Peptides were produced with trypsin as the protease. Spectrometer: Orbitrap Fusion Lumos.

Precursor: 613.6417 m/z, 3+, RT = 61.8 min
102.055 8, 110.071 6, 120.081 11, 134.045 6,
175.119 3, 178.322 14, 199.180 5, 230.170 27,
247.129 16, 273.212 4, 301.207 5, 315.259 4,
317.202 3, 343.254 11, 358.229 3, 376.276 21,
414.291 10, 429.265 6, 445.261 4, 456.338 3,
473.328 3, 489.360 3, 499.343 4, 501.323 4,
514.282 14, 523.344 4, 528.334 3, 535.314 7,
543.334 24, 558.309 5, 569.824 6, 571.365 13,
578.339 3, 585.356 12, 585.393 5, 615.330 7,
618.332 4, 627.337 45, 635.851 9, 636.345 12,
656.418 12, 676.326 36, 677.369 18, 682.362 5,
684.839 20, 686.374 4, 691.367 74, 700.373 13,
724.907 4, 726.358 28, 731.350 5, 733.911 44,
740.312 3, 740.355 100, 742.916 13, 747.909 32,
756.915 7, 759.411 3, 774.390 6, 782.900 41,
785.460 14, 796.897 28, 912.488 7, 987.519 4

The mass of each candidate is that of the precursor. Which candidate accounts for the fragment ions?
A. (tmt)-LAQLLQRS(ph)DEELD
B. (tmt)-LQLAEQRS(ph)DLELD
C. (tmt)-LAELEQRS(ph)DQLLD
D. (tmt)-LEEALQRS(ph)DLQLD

C ((tmt)-LAELEQRS(ph)DQLLD). Matches among the b and y ions: 5 for A, 5 for B, 11 for C and 7 for D.

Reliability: confident, 99%
Interpreted peaks:
| m/z | ion |
|---|---|
| 740.355 | b10++ |
| 691.367 | b10-H3PO4++ |
| 627.337 | b9-H3PO4++ |
| 676.326 | b9++ |
| 747.909 | b11-H3PO4++ |
| 796.897 | b11++ |
| 230.170 | whole tag |
| 543.334 | b3 |
| 247.129 | y2 |
| 785.460 | b5 |
| 656.418 | b4 |
| 343.254 | b1 |
| 414.291 | b2 |
| 102.055 | immonium E |
| 535.314 | b7++ |
| 569.824 | b8-H3PO4++ |
| 134.045 | y1 |
| 731.350 | b10-H2O++ |
| 315.259 | a1 |